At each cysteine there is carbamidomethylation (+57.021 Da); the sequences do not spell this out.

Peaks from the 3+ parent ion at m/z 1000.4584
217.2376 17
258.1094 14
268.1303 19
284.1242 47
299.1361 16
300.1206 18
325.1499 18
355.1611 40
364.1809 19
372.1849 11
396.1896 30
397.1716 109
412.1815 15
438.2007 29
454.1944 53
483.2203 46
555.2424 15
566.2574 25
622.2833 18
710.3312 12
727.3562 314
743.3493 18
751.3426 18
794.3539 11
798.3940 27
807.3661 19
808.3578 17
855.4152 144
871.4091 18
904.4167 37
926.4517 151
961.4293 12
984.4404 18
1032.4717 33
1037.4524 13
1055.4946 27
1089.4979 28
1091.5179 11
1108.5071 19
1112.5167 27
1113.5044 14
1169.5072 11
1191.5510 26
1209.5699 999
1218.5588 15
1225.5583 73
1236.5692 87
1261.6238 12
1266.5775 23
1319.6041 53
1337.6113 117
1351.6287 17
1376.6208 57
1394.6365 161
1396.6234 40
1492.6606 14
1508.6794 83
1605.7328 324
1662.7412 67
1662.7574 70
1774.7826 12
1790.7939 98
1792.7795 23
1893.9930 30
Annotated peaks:
727.3562 → y7
364.1809 → y7^2
798.3940 → y8 +A
855.4152 → y9 +G
926.4517 → y10 +A
1055.4946 → y11 +E
1112.5167 → y12 +G
1209.5699 → y13 +P
1508.6794 → y16 +P[+15.9949]GE
1605.7328 → y17 +P
1662.7574 → y18 +G
299.1361 → b4
396.1896 → b5 +P
566.2574 → b7 +P[+15.9949]G
807.3661 → b10 +PSG
904.4167 → b11 +P
1032.4717 → b12 +Q
1089.4979 → b13 +G
1236.5692 → b14 +F
1337.6113 → b15 +T
1394.6365 → b16 +G
1790.7939 → b20
710.3312 → y7-17
1191.5510 → y13-18
1218.5588 → b14-18
1319.6041 → b15-18
1376.6208 → b16-18
258.1094 → internal GEA
268.1303 → internal P[+15.9949]GP
284.1242 → internal GEP
300.1206 → internal P[+15.9949]GE
325.1499 → internal GPP[+15.9949]G
355.1611 → internal P[+15.9949]GPS
397.1716 → internal PP[+15.9949]GE
412.1815 → internal P[+15.9949]GPSG
438.2007 → internal P[+15.9949]GPP[+15.9949]G
454.1944 → internal P[+15.9949]GEPG
483.2203 → internal PGEAGA
Putative IDs: {"GAP[+15.9949]GPP[+15.9949]GPSGPQGFTGPP[+15.9949]GEPGEAGAPGPM[+15.9949]GPR": "fair, 75%", "anything else": "speculative, 25%"}
Precursor neutral mass: 2998.353 Da

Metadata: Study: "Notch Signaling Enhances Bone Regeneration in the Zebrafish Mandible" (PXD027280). The sample is from Danio rerio. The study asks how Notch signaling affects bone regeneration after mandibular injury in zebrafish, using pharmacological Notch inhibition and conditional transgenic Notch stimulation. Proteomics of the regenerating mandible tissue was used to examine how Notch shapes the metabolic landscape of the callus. Sample details: material: regenerating mandible tissue. Enzymatic digestion was performed using trypsin. The instrument in this experiment was Q Exactive HF. Where isotope peaks gave a fragment's charge, it was converted to its singly charged m/z.